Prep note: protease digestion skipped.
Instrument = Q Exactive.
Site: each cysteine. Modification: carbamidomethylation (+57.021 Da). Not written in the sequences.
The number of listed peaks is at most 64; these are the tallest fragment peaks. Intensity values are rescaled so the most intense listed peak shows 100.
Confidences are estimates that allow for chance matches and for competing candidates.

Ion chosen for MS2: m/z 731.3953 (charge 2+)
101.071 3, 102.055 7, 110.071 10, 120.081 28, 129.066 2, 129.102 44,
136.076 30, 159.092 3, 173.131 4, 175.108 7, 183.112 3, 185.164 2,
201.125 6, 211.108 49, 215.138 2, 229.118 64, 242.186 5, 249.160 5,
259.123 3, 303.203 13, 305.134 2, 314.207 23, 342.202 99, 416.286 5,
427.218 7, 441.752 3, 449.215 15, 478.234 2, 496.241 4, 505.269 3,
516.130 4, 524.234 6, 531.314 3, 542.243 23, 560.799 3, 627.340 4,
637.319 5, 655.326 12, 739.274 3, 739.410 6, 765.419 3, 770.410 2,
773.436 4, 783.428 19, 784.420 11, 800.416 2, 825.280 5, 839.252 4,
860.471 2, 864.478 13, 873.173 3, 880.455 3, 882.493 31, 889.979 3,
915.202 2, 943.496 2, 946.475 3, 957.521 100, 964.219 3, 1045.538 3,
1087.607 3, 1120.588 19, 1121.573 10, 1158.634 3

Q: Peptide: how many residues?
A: 13 residues.

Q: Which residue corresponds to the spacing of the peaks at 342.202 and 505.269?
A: Peak-to-peak difference 163.067; matches tyrosine (Y), residue mass 163.063.

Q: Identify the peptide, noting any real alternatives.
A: {"(ac)-SVLYPSLEDLKVG": "very strong"}

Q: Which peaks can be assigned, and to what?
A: 175.108 y2, 303.203 y3, 416.286 y4, 531.314 y5, 773.436 y7, 860.471 y8, 957.521 y9, 1120.588 y10, 560.799 y10 2+, 229.118 b2, 342.202 b3, 505.269 b4, 211.108 b2-H2O, 784.420 b7-H2O, 102.055 a1, 201.125 a2, 314.207 a3, 242.186 internal LK, 427.218 internal PSLE, 542.243 internal PSLED, 655.326 internal PSLEDL, 136.076 immonium Y